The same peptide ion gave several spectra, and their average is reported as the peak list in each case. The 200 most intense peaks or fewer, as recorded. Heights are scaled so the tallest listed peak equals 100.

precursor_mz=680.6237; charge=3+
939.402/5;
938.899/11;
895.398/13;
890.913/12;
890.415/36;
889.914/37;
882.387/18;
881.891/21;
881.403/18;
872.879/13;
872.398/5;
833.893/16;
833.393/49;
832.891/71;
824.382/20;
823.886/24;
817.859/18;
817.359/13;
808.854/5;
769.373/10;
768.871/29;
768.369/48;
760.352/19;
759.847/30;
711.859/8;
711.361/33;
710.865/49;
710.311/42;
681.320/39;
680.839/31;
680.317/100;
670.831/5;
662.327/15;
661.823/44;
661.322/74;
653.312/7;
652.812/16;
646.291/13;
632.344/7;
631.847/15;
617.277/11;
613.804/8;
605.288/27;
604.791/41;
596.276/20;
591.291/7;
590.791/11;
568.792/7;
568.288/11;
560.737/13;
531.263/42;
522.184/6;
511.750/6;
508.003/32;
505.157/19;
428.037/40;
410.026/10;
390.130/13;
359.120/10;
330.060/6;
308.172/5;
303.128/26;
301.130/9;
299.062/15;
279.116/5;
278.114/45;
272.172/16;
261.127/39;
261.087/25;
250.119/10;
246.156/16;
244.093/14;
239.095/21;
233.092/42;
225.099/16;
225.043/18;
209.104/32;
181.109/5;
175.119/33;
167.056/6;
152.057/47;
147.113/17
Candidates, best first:
- YNEDVGELH(+79.97)RTDANGNR (near certain, 99%)
PTMs: phosphorylation on H9 | Intensity explained: 21%
Ions assigned: y1 = 175.119, a2 = 250.119, b2-17 = 261.087, b2 = 278.114, b2 isotope = 279.116, internal NED = 359.120, b3-17 = 390.130, b4-17 = 505.157, b4 = 522.184, y5 = 531.263, y9^2+ = 560.737, y10^2+ = 617.277, y6 = 646.291, y12^2+ = 710.311, y13^2+ = 759.847, y13^2+ isotope = 760.352, y14^2+ = 817.359, y14^2+ isotope = 817.859, y15-18^2+ = 872.879, y16^2+ = 938.899, y16^2+ isotope = 939.402

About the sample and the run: Sampled organism(s): Escherichia coli. The spectra were recorded with HCD fragmentation.